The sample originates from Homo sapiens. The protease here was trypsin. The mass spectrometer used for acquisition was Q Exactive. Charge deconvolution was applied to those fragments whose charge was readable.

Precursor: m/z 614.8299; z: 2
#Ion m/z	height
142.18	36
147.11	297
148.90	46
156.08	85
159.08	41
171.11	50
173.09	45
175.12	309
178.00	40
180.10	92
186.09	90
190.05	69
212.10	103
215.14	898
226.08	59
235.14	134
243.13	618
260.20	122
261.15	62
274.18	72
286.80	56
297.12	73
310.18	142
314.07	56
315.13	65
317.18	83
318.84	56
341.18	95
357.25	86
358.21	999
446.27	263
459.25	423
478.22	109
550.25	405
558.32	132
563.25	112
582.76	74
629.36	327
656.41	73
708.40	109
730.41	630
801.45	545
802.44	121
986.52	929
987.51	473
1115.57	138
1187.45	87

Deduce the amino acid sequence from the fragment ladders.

For precursor m/z 614.8299 and charge 2+: neutral mass 1227.645 Da.

y-ion series, C-terminus onward, starting at 19.018 (water plus a proton):
y1 147.11: +128.09 = K
y2 261.15: +114.04 = N
y3 358.21: +97.06 = P
y4 459.25: +101.04 = T
y5 558.32: +99.07 = V
y6 629.36: +71.04 = A
y7 730.41: +101.05 = T
y8 801.45: +71.04 = A
y10 986.52: +185.07 = maybe A + N, or G + Q; order not shown
y11 1115.57: +129.05 = E
Difference between MH+ and the last y ion: 113.08 = L/I

What the steps support is LE[gap 185.07]ATAVTPNK; they leave the rest open. I and L are not distinguished.

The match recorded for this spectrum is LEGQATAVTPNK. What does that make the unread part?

185.07 Da is GQ, whose residues add up to 185.080.
Its calculated mass is 1227.646 Da, and the precursor gives 1227.645.

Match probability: 99%
Explained peaks:
y1 147.11
y2 261.15
y3 358.21
y4 459.25
y5 558.32
y6 629.36
y7 730.41
y8 801.45
y10 986.52
y11 1115.57
b2 243.13
y3-NH3 341.18
a2 215.14
internal AV 171.11
internal AT 173.09
internal GQ 186.09
internal PN 212.10